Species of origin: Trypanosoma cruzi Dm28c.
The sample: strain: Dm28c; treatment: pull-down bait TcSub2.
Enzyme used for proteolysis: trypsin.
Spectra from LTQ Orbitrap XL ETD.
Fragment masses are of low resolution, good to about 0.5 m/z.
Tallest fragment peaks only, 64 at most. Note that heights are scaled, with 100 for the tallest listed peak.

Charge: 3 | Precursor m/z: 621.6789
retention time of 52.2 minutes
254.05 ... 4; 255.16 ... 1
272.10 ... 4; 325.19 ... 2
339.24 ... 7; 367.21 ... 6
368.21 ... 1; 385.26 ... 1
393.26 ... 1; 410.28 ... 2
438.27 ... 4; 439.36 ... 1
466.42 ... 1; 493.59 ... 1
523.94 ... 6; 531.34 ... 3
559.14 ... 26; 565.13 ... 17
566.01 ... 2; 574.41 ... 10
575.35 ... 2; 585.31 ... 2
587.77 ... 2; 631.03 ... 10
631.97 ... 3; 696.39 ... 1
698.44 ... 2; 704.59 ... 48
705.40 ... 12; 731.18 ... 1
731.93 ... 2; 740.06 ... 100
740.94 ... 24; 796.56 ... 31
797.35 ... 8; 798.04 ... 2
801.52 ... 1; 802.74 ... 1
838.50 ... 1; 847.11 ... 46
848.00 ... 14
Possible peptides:
1. GLTIAFLTDEEKEIKR (near certain)
Molecular formula: C83H139N21O27 | Mass error: -0.0 ppm | Intensity explained: 77% | Bond coverage: 7 of 15 | Organism: Trypanosoma cruzi | Observed mass: 1862.015 Da | Order not fixed by the main ion series: G1-L2, D9-R16
Assignments: b3-H2O+ (254.05), b3+ (272.10), b4-H2O+ (367.21), b4-H2O+ isotope (368.21), b5-H2O+ (438.27), b5-H2O+ isotope (439.36), y8++ (523.94), y14-H2O+++ (559.14), y14+++ (565.13), y9++ (574.41), b6-H2O+ (585.31), y10++ (631.03), y11++ (704.59), y12++ (740.06), y13++ (796.56), y14++ (847.11)